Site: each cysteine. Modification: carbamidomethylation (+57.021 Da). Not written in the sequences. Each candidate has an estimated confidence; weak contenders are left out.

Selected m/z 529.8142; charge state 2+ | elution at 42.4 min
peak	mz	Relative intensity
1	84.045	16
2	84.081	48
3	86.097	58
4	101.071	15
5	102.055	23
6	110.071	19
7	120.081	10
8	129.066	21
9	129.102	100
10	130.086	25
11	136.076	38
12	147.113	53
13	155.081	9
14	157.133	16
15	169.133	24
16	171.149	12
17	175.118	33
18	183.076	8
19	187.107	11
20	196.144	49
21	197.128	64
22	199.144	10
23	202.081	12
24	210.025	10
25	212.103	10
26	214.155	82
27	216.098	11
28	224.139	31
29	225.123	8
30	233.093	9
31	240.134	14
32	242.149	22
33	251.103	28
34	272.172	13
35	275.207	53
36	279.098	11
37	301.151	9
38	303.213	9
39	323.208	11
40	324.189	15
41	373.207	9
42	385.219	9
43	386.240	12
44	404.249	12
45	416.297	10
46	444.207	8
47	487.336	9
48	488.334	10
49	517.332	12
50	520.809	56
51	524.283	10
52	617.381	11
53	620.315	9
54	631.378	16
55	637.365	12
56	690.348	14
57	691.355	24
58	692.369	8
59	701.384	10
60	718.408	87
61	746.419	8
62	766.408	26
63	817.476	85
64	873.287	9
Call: QIVSNLEKK - weak, 50%; alternatively QLVSNLEKK - weak, 50%
Peak assignments, assuming the first:
ion	m/z
y1 +K	147.113
y2 +K	275.207
y3 +E	404.249
y4 +L	517.332
y5 +N	631.378
y6 +S	718.408
y7 +V	817.476
b2 +QI	242.149
y1-H2O	129.102
y1-NH3	130.086
y3-H2O	386.240
y6-NH3	701.384
b2-H2O	224.139
b2-NH3	225.123
b3-H2O	323.208
b3-NH3	324.189
b5-H2O	524.283
b6-H2O	637.365
b7-H2O	766.408
a1	101.071
a2	214.155
p-H2O^2	520.809
int(VS)	187.107
int(SN)	202.081
int(VSN)	301.151
int(SNLE)	444.207
Imm-E-H2O	84.045
Imm-K-NH3	84.081
Imm-L/I	86.097
Imm-E	102.055

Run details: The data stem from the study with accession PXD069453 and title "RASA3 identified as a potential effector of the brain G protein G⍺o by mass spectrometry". The sample analysed here came from Mus musculus. Experimental condition: material: whole brain lysate immunoprecipitate; treatment: anti-Gαo IP, GDP; dose: 100 µM nucleotide; extract: gel plug in-gel tryptic digest. enzyme=trypsin. Fragmentation by HCD; spectra measured on Q Exactive Plus.